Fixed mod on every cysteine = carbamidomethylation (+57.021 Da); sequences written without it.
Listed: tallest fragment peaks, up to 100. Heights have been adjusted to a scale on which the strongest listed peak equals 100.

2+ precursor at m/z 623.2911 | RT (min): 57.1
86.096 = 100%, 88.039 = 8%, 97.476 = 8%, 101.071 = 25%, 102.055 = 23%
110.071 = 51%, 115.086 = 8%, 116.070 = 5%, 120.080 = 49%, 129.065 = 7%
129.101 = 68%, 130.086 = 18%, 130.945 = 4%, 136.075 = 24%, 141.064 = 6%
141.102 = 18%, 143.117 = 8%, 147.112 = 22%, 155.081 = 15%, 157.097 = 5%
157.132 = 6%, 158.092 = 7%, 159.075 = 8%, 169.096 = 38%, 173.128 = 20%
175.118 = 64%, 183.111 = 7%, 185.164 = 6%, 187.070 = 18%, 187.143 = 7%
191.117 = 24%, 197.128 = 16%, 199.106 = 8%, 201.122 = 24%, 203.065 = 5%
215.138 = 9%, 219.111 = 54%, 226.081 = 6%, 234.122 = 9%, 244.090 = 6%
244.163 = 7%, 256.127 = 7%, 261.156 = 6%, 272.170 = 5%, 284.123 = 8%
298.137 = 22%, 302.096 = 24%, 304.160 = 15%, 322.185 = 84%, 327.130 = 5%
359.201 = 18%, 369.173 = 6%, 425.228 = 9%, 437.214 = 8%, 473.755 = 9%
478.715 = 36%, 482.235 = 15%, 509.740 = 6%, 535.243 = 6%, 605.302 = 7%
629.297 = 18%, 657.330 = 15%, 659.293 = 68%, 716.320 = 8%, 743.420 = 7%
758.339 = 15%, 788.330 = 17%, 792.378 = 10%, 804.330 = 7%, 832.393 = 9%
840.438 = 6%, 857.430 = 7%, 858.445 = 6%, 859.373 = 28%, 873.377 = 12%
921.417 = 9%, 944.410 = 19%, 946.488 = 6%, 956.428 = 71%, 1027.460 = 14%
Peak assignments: 175.118 -> y_1 +R, 304.160 -> y_2 +E, 659.293 -> y_5 +PEE, 788.330 -> y_6 +Q(+0.98), 859.373 -> y_7 +A, 956.428 -> y_8 +P, 478.715 -> y_8 2+, 1027.460 -> y_9 +A, 219.111 -> b_2 +FA, 158.092 -> y_1-NH3, 191.117 -> a_2, 298.137 -> int. PAQ(+0.98), 369.173 -> int. APAQ(+0.98), 102.055 -> Imm-E, 120.080 -> Imm-F
Likeliest peptide: FAAPAQ(+0.98)PEEER
Match confidence: 0.99
Calculated monoisotopic mass: 1244.5673 Da | Precursor error: +0.3 ppm | Bond coverage: 7 of 10 | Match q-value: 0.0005 | Protein match: Microtubule-associated protein 2 (Map2, P20357) | Protein positions: 1317-1327 | Measured neutral mass: 1244.568 Da | Order not fixed by the main ion series: F1-A2, P7-E9

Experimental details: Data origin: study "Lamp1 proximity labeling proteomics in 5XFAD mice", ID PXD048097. Material from Mus musculus was analysed. Protease: trypsin. Spectra were recorded on Q Exactive using HCD fragmentation.